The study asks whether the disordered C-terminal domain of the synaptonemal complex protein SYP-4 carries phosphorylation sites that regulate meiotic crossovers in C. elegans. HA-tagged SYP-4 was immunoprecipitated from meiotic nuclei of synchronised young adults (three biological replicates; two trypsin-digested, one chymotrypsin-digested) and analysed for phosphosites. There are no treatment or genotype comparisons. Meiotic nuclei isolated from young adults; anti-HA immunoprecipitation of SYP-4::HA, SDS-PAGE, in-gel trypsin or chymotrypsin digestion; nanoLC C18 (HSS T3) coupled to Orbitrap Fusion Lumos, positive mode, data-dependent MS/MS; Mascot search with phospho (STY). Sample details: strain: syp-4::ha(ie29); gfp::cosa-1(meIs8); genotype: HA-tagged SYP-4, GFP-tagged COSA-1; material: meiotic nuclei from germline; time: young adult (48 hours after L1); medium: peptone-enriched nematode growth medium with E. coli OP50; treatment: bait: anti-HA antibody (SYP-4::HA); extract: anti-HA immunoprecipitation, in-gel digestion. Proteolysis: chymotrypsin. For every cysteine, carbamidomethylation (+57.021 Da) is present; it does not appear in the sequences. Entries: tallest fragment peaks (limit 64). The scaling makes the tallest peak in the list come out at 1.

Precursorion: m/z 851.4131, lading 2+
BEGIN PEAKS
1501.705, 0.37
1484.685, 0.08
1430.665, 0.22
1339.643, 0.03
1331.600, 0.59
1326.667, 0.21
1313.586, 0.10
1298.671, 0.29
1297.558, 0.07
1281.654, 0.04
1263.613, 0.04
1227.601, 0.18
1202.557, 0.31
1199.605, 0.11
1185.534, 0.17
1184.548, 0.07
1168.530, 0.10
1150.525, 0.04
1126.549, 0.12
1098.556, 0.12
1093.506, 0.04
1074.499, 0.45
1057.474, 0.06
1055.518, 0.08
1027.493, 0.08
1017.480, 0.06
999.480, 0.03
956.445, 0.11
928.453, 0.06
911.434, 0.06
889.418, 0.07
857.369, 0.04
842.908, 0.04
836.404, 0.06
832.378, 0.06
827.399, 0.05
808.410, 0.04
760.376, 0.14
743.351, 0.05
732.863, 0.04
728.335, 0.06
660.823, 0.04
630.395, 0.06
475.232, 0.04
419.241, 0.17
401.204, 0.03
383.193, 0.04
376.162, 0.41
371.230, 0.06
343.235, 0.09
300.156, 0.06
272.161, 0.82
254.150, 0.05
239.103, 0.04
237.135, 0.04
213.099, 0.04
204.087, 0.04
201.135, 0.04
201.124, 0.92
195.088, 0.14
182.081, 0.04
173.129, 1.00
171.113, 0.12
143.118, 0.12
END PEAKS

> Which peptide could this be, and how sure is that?
TVAVEQGQEREVHGY
Conf.: 0.99

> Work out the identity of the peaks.
a2 173.13, b2 201.12, b3 272.16, y11 1331.60, y9 1074.50, y3 376.16, y13 1501.71, y10 1202.56, a12 1298.67, y12 1430.67, b12 1326.67, b11 1227.60, y10-NH3 1185.53, y6 760.38, internal HG 195.09, b10 1098.56, internal VA-CO 143.12, internal VA 171.11, a11 1199.61, y11-H2O 1313.59, a4 343.24, y13-NH3 1484.69, y10-H2O 1184.55, y7 889.42, b4 371.23, y8 1017.48, y9-NH3 1057.47, internal AVE 300.16, y6-NH3 743.35, b3-H2O 254.15, internal VH 237.14, y4 475.23, precursor-NH3++ 842.91, y2 239.10, y1 182.08

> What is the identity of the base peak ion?
The peak at m/z 173.129 is the ion a2, which here means the first 2 residues (TV), charge 1+, minus CO.

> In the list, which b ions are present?
b2, b3, b4, b10, b11 and b12.